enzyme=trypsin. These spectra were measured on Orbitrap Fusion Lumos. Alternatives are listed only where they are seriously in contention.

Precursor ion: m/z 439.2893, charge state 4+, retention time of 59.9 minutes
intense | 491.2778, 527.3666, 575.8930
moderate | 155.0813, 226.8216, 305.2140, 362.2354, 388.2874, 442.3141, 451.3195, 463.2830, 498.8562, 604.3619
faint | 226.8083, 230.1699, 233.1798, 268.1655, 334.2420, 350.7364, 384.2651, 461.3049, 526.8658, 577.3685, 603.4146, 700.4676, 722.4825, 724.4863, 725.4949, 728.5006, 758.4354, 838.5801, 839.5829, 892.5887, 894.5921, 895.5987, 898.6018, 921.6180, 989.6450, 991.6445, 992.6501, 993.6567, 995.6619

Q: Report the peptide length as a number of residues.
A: Number of residues: 8.

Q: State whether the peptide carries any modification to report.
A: Yes, a TMTpro tag on the N-terminus, a TMTpro tag on K7 and a TMTpro tag on K8.

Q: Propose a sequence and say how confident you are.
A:
- [+304.2071]-GEIPGLK[+304.2071]K[+304.2071] (99%)

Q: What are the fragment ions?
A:
451.3195 y1
442.3141 y2^2
498.8562 y3^2
527.3666 y4^2
575.8930 y5^2
384.2651 y5^3
362.2354 b1
491.2778 b2
604.3619 b3
758.4354 b5
334.2420 a1
463.2830 a2
155.0813 int PG
268.1655 int IPG
603.4146 int GLK[+304.2071]
700.4676 int PGLK[+304.2071]
305.2140 tag ion

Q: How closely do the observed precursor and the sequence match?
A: The deviation from the calculated m/z of 439.2894 is -0.1 ppm.

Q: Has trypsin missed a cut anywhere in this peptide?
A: 1, on the C-terminal side of K7.

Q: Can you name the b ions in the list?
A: b1, b2, b3 and b5.

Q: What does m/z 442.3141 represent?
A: At m/z 442.3141: y2^2, corresponding to the last 2 residues (KK), charge 2+.